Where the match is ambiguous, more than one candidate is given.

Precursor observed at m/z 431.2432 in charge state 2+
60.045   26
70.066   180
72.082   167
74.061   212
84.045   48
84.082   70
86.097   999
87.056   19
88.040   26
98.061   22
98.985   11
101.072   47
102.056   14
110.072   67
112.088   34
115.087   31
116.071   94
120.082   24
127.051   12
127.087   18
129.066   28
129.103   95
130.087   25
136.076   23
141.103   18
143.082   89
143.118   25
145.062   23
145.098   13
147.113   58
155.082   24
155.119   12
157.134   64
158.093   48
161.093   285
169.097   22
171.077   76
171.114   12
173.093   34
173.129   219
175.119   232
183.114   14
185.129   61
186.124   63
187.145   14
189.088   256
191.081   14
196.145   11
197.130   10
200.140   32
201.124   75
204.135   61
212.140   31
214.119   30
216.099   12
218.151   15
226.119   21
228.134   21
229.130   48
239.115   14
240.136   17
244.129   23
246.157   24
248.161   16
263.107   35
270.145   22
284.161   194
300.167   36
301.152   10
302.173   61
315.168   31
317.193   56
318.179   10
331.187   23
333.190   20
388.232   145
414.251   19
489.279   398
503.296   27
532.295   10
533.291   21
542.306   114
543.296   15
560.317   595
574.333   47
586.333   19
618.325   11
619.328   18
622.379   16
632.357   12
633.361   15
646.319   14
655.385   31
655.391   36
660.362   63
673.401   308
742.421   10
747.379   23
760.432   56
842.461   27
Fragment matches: 175.119 y1 +R, 246.157 y2 +A, 317.193 y3 +A, 388.232 y4 +A, 489.279 y5 +T, 560.317 y6 +A, 673.401 y7 +L, 760.432 y8 +S, 189.088 b2 +TS, 302.173 b3 +L, 158.093 y1-NH3, 229.130 y2-NH3, 300.167 y3-NH3, 542.306 y6-H2O, 543.296 y6-NH3, 655.391 y7-H2O, 742.421 y8-H2O, 171.077 b2-H2O, 284.161 b3-H2O, 74.061 a1, 161.093 a2, 115.087 int(AA-CO), 143.082 int(AA), 145.098 int(AT-CO), 155.082 int(AT-H2O), 157.134 int(LA-CO), 173.093 int(AT), 173.129 int(SL-CO), 183.114 int(SL-H2O), 185.129 int(LA), 201.124 int(SL), 214.119 int(AAA), 226.119 int(ATA-H2O), 244.129 int(ATA), 315.168 int(ATAA), 60.045 imm(S), 86.097 imm(L/I), 112.088 imm(R-NH3)
Likeliest peptide: TSLATAAAR (0.99)
Matched intensity: 72%
Cleavages seen: 8 of 8
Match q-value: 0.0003
Protein match: Major membrane protein I (mmpI3, A0ABY3YTV6)
Organism: Streptomyces rimosus
Residues the ladder does not order: none

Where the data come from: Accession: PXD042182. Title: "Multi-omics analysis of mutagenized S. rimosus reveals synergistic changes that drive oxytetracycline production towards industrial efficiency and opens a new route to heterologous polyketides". The sample analysed here came from Streptomyces rimosus subsp. rimosus. The sample: material: cells. The digesting enzyme was trypsin. What were the spectra measured on? Q Exactive HF. Note that fragments of known charge are reported as if singly charged.